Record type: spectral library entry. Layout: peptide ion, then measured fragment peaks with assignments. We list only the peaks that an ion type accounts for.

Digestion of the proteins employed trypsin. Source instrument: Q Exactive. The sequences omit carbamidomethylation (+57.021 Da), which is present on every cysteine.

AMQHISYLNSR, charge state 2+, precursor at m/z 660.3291
852.460=60 [y7+],
739.377=94 [y6+],
616.306=14 [y10-NH3++],
495.260=10 [y8++],
468.203=12 [b4+],
440.209=18 [a4+],
379.209=10 [internal QHI],
376.195=11 [y3+],
251.152=12 [internal HI],
223.156=23 [internal HI-CO],
175.119=33 [y1+],
175.090=14 [a2+],
158.092=15 [y1-NH3+],
136.076=39 [immonium Y],
112.088=13 [immonium R-NH3],
110.072=100 [immonium H],
101.072=35 [immonium Q]
How sure: high, 99%